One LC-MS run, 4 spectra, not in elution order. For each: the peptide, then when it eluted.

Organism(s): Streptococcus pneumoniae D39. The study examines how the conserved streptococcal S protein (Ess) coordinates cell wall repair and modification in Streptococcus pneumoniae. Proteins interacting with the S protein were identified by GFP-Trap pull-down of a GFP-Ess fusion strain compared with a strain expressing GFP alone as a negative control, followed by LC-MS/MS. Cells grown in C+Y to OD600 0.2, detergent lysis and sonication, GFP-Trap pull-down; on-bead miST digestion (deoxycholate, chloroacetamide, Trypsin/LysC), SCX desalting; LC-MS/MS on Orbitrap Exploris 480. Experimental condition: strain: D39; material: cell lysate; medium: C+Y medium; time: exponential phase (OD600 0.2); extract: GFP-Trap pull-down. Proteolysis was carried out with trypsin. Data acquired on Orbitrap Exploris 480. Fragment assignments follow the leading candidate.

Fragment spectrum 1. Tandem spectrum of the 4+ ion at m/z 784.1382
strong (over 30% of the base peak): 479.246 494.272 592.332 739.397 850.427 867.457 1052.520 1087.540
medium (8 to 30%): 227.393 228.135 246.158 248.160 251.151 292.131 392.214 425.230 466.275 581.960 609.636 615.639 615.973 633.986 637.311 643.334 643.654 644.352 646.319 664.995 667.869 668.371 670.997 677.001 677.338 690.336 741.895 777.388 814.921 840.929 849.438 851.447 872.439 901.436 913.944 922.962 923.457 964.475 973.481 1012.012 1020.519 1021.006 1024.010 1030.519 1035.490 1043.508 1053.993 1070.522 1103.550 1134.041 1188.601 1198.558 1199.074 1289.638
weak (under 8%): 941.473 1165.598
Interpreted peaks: 248.160 (y2) | 392.214 (y4) | 479.246 (y5) | 592.332 (y6) | 739.397 (y7) | 867.457 (y8) | 1030.519 (y9) | 1087.540 (y10) | 1188.601 (y11) | 1289.638 (y12) | 494.272 (b4) | 667.869 (b11++) | 814.921 (b13++) | 872.439 (b14++) | 581.960 (b14+++) | 922.962 (b15++) | 615.639 (b15+++) | 973.481 (b16++) | 1024.010 (b17++) | 1052.520 (b18++) | 1134.041 (b19++) | 849.438 (y8-H2O) | 850.427 (y8-NH3) | 425.230 (y8-H2O++) | 1070.522 (y10-NH3) | 1199.074 (y21-NH3++) | 913.944 (b15-H2O++) | 964.475 (b16-H2O++) | 1043.508 (b18-H2O++) | 466.275 (a4) | 251.151 (internal IH) | 292.131 (internal YQ) | 615.973 (b15+++ iso1) | 668.371 (b11++ iso1) | 923.457 (b15++ iso1)
Best candidate: KDIHPEYRPVVFM[Oxidation]DTTTGYQFLSGSTK
Conf.: very high, 99%
RT (min): 95.5

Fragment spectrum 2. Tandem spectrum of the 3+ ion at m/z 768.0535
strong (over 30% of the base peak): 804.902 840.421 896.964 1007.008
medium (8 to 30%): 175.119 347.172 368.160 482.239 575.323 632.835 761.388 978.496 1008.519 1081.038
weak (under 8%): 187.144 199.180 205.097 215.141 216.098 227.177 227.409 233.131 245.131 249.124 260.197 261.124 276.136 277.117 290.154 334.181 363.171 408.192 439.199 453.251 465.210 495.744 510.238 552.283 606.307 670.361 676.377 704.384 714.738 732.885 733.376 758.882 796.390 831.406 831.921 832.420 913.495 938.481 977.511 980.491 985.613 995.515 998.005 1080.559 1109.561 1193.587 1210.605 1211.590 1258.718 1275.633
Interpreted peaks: 175.119 (y1) | 575.323 (y9++) | 632.835 (y10++) | 732.885 (y12++) | 761.388 (y13++) | 804.902 (y14++) | 840.421 (y15++) | 896.964 (y16++) | 978.496 (y17++) | 1007.008 (y18++) | 290.154 (b3) | 347.172 (b4) | 510.238 (b5) | 670.361 (y5-NH3) | 796.390 (y14-NH3++) | 998.005 (y18-H2O++) | 482.239 (a5) | 187.144 (internal TL-CO) | 205.097 (internal FG) | 215.141 (internal TL) | 216.098 (internal ASG) | 249.124 (internal TF) | 276.136 (internal AFG) | 368.160 (internal FGY) | 439.199 (internal AFGY)
Best candidate: AAFGYIASGAEDTFTLRENIR
Conf.: very high, 99%
RT (min): 108.3

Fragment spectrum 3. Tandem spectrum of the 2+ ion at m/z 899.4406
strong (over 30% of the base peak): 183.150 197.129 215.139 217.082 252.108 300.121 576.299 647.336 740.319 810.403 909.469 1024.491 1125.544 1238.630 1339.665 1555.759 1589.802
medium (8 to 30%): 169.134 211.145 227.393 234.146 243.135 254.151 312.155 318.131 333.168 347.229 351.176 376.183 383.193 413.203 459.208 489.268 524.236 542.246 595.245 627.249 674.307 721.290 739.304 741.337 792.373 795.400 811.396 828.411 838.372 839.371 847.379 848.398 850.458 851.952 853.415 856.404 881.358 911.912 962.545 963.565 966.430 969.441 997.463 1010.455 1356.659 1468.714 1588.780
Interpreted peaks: 376.183 (y3) | 489.268 (y4) | 576.299 (y5) | 647.336 (y6) | 810.403 (y7) | 909.469 (y8) | 1024.491 (y9) | 1125.544 (y10) | 1238.630 (y11) | 1339.665 (y12) | 1468.714 (y13) | 1555.759 (y14) | 243.135 (b2) | 459.208 (b4) | 312.155 (b3-H2O) | 542.246 (b5-H2O) | 215.139 (a2) | 217.082 (internal SE) | 300.121 (internal SET-H2O) | 318.131 (internal SET)
Best candidate: EISETLTDVYASLNDK
Conf.: very high, 99%
RT (min): 112.5

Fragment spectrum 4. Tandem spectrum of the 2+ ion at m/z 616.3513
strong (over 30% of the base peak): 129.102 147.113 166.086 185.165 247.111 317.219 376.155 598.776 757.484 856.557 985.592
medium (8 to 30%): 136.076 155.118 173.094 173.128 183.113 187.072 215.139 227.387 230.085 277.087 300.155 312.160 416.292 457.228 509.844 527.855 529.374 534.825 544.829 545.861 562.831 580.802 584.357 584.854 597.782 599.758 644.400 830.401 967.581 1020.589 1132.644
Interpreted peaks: 147.113 (y1) | 317.219 (y3) | 416.292 (y4) | 529.374 (y5) | 644.400 (y6) | 757.484 (y7) | 856.557 (y8) | 985.592 (y9) | 1132.644 (y10) | 247.111 (b2) | 376.155 (b3) | 129.102 (y1-H2O) | 967.581 (y9-H2O) | 183.113 (b2-CH4SO) | 584.357 (precursor-CH4SO++) | 277.087 (internal M[Oxidation]E) | 457.228 (internal EVLD) | 584.854 (precursor-CH4SO++ iso1)
Best candidate: VM[Oxidation]EVLDLVGLK
Conf.: very high, 99%
RT (min): 111.7